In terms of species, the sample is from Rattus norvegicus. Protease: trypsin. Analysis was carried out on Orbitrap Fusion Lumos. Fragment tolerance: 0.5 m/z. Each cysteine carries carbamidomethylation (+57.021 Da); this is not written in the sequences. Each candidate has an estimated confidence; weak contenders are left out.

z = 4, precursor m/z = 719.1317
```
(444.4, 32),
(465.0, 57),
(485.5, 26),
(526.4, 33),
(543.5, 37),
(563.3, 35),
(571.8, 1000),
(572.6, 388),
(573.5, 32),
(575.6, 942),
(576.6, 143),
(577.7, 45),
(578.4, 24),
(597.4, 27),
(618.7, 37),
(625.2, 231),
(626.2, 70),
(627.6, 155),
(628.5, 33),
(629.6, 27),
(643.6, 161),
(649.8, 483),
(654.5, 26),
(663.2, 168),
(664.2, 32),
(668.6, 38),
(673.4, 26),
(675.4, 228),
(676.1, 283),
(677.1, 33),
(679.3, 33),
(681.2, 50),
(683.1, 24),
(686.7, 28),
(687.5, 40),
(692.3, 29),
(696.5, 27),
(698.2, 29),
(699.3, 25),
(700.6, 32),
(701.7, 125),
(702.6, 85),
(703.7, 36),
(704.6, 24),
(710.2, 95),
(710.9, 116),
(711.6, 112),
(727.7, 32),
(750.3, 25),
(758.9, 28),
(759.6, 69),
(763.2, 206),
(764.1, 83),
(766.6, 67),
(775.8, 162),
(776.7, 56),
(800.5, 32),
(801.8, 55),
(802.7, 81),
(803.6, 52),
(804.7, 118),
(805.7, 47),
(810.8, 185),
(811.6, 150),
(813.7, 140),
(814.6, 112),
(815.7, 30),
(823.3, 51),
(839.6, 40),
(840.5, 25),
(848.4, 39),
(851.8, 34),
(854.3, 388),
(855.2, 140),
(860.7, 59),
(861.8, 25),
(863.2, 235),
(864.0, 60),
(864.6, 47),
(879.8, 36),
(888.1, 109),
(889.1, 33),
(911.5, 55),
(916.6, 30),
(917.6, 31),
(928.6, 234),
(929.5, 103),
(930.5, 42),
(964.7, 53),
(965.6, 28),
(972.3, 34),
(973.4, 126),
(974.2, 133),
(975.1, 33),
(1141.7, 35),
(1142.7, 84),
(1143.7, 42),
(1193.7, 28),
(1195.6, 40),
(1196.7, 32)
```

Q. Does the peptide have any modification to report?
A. No reportable modification.

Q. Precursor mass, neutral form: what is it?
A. Taking the proton mass 1.00728 off the m/z and then multiplying by 4 gives 2872.498 Da.

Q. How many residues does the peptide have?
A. It has 28 residues.

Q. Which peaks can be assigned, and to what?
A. y11++ 575.6, y19+++ 649.8, b17-H2O++ 854.3, b17++ 863.2, b9 928.6, y12++ 625.2, b15++ 763.2, b13++ 663.2, y15++ 775.8, b12++ 627.6, b16++ 813.7, y19++ 973.4, b16-H2O++ 804.7, y14++ 710.9, b9 13C 929.5, y22-H2O++ 1142.7, b7 687.5, y8 839.6, b8 800.5, b5 444.4, y4 485.5, y8 13C 840.5

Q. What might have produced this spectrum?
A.
1. AAETAKDIQPEVAEATVPGRPGAELQPK [99%]

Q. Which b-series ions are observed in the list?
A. b5, b7, b8, b9, b12, b13, b15, b16 and b17.

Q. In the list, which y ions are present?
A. y4, y8, y11, y12, y14, y15 and y19.

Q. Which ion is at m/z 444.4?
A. The identity of the m/z 444.4 peak is b5: the first 5 residues (AAETA), charge 1+.

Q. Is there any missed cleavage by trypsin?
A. Yes, 1: after K6.